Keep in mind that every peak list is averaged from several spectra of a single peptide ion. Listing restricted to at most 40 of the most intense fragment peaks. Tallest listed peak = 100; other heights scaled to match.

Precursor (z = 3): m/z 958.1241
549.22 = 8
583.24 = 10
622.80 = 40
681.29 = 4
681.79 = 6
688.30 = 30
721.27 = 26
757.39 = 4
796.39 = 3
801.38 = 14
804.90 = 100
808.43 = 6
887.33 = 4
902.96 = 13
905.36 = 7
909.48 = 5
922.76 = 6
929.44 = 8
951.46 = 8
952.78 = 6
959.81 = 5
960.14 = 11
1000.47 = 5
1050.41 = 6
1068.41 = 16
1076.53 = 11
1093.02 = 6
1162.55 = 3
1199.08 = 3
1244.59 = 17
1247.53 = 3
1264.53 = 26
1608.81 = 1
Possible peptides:
1) YDQAAGDPSYPVPPGLPFAQLPDDWR	90%
Mods: none
Formula: C133H186N32O40
Intensity explained: 80%
Residues the ladder does not order: Y1-A5, G6-D7, P8-S9, P11-V12, P13-L16, P17-F18, P22-R26
Assigned peaks:
549.22 = 8 b5
583.24 = 10 ?
622.80 = 40 y10^2
681.29 = 4 ?
681.79 = 6 ?
688.30 = 30 y5
721.27 = 26 b7
757.39 = 4 ?
796.39 = 3 y14-17^2
801.38 = 14 y6
804.90 = 100 y14^2
808.43 = 6 ?
887.33 = 4 b9-18
902.96 = 13 y16^2
905.36 = 7 b9
909.48 = 5 ?
922.76 = 6 ?
929.44 = 8 y7
951.46 = 8 ?
952.78 = 6 ?
959.81 = 5 ?
960.14 = 11 ?
1000.47 = 5 y8
1050.41 = 6 b10-18
1068.41 = 16 b10
1076.53 = 11 y19^2
1093.02 = 6 ?
1162.55 = 3 y21^2
1199.08 = 3 ?
1244.59 = 17 y10
1247.53 = 3 ?
1264.53 = 26 b12
1608.81 = 1 y14

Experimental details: Sample source (organism): Zea mays. Fragmented using CID.